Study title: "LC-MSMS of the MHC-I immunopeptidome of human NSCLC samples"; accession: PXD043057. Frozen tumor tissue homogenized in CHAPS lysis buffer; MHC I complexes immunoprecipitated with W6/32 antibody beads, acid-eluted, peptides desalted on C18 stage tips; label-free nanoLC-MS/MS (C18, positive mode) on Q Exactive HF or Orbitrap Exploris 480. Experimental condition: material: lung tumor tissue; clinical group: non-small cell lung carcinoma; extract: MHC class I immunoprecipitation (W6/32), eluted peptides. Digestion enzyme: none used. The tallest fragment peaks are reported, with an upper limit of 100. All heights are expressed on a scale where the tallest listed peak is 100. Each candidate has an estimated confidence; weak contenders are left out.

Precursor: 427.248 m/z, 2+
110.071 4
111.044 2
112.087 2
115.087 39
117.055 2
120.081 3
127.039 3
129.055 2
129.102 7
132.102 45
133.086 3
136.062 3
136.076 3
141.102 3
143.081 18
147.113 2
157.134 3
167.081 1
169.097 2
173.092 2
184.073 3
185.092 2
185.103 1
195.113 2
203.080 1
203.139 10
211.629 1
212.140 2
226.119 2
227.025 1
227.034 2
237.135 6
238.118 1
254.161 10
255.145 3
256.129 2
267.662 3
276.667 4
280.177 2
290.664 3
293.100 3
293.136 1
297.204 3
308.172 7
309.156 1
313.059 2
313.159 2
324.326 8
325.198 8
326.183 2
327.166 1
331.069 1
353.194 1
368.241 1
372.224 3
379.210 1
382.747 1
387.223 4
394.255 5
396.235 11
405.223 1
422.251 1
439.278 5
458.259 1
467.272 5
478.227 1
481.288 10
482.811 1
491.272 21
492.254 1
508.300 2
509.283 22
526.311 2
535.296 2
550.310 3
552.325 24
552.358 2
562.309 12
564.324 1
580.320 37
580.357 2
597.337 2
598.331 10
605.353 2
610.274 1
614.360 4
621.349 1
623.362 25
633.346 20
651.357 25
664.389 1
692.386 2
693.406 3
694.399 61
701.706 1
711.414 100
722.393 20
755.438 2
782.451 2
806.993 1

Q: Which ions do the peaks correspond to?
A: 112.087 immonium R-NH3; 115.087 a(2); 132.102 y(1); 141.102 internal-AP-CO; 143.081 b(2); 167.081 internal-PS-H2O; 169.097 internal-AP; 185.092 internal-PS; 203.139 y(2); 212.140 a(3); 238.118 internal-APS-H2O; 254.161 internal-PR; 256.129 internal-APS; 325.198 internal-APR; 326.183 b(7)²⁺; 327.166 internal-APSA; 368.241 a(4); 379.210 b(4)-NH3; 387.223 y(4); 396.235 b(4); 422.251 internal-PRAP; 439.278 a(5); 458.259 y(5); 467.272 b(5); 509.283 internal-PRAPS; 564.324 b(6); 580.320 internal-PRAPSA; 597.337 y(6)-NH3; 614.360 y(6); 623.362 a(7); 633.346 b(7)-H2O; 651.357 b(7); 693.406 y(7)-H2O; 694.399 a(8); 711.414 y(7); 722.393 b(8); 782.451 y(8)

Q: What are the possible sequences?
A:
  AAPRAPSAL | 99%

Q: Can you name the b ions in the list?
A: b2, b4, b5, b6, b7 and b8.

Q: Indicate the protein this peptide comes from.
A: Cyclic AMP-responsive element-binding protein 3-like protein 2 (CREB3L2, Q70SY1), residues 238 to 246.

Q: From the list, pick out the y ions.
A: y1, y2, y4, y5, y6, y7 and y8.